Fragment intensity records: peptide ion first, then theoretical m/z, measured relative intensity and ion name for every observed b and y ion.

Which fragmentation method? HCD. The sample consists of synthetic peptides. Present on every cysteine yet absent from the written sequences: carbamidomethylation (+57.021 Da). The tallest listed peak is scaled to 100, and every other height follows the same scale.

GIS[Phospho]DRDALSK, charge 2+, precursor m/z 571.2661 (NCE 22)
147.113, 47 (y1)
171.113, 8 (b2)
234.145, 73 (y2)
338.111, 18 (b3)
345.201, 11 (y6²⁺)
347.229, 11 (y3)
402.714, 47 (y7²⁺)
418.266, 61 (y4)
453.138, 11 (b4)
486.213, 100 (y8²⁺)
609.239, 5 (b5)
689.394, 20 (y6)
724.266, 37 (b6)
795.303, 7 (b7)
804.421, 28 (y7)
908.387, 40 (b8)
971.419, 7 (y8)
995.419, 24 (b9)

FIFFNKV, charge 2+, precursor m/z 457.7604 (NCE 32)
118.086, 6 (y1)
246.181, 49 (y2)
261.160, 46 (b2)
327.684, 3 (y5²⁺)
360.224, 50 (y3)
384.226, 2 (y6²⁺)
408.228, 8 (b3)
507.293, 34 (y4)
555.297, 12 (b4)
654.361, 100 (y5)
767.445, 8 (y6)

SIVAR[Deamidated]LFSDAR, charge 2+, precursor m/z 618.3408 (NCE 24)
175.119, 6 (y1)
201.123, 84 (b2)
246.156, 28 (y2)
300.192, 67 (b3)
361.183, 15 (y3)
371.229, 31 (b4)
433.230, 9 (y7²⁺)
448.215, 47 (y4)
468.749, 13 (y8²⁺)
495.766, 1 (b9²⁺)
518.283, 58 (y9²⁺)
528.314, 10 (b5)
574.825, 1 (y10²⁺)
595.283, 100 (y5)
641.398, 9 (b6)
708.367, 100 (y6)
788.466, 4 (b7)
865.453, 32 (y7)
875.499, 1 (b8)
936.490, 62 (y8)
990.525, 2 (b9)
1035.558, 35 (y9)

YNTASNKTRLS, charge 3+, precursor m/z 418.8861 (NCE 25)
106.050, 2 (y1)
219.134, 1 (y2)
278.114, 15 (b2)
359.714, 3 (y6²⁺)
375.235, 3 (y3)
403.230, 16 (y7²⁺)
438.749, 16 (y8²⁺)
476.283, 14 (y4)
489.272, 91 (y9²⁺)
546.294, 100 (y10²⁺)
604.378, 4 (y5)
718.421, 5 (y6)
805.453, 8 (y7)
876.490, 4 (y8)

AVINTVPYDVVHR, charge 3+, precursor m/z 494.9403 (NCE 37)
171.113, 21 (b2)
175.119, 16 (y1)
284.197, 2 (b3)
312.178, 11 (y2)
313.174, 2 (y5²⁺)
394.706, 1 (y6²⁺)
411.246, 13 (y3)
443.233, 26 (y7²⁺)
492.767, 1 (y8²⁺)
499.287, 2 (b5)
510.315, 27 (y4)
625.342, 25 (y5)
788.405, 19 (y6)
885.458, 100 (y7)
984.526, 5 (y8)
1085.574, 3 (y9)

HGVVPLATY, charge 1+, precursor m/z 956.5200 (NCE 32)
182.081, 4 (y1)
195.088, 46 (b2)
283.129, 7 (y2)
294.156, 100 (b3)
354.166, 3 (y3)
393.224, 98 (b4)
490.277, 5 (b5)
564.303, 22 (y5)
603.361, 9 (b6)
663.371, 7 (y6)
674.398, 8 (b7)
775.446, 3 (b8)

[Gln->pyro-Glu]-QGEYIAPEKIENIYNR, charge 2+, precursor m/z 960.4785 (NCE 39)
169.061, 4 (b2)
175.119, 20 (y1)
289.162, 9 (y2)
298.103, 48 (b3)
452.225, 17 (y3)
461.167, 61 (b4)
525.291, 7 (y8²⁺)
565.309, 12 (y4)
574.251, 4 (b5)
638.338, 11 (y10²⁺)
645.288, 2 (b6)
673.857, 2 (y11²⁺)
679.352, 38 (y5)
808.395, 38 (y6)
921.479, 40 (y7)
1049.574, 28 (y8)
1178.616, 16 (y9)
1275.669, 100 (y10)
1346.706, 47 (y11)
1459.790, 5 (y12)

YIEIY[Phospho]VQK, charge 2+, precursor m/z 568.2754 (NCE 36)
147.113, 25 (y1)
275.171, 58 (y2)
277.155, 62 (b2)
365.680, 2 (y5²⁺)
374.240, 66 (y3)
406.197, 21 (b3)
519.281, 1 (b4)
617.269, 100 (y4)
730.354, 78 (y5)
859.396, 58 (y6)
972.480, 20 (y7)

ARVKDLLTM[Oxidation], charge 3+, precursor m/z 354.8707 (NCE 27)
166.053, 100 (y1)
228.146, 35 (b2)
267.101, 33 (y2)
285.672, 38 (b5²⁺)
327.214, 26 (b3)
342.214, 51 (b6²⁺)
398.756, 23 (b7²⁺)
449.279, 5 (b8²⁺)
455.309, 32 (b4)
570.336, 39 (b5)
683.420, 34 (b6)
796.504, 8 (b7)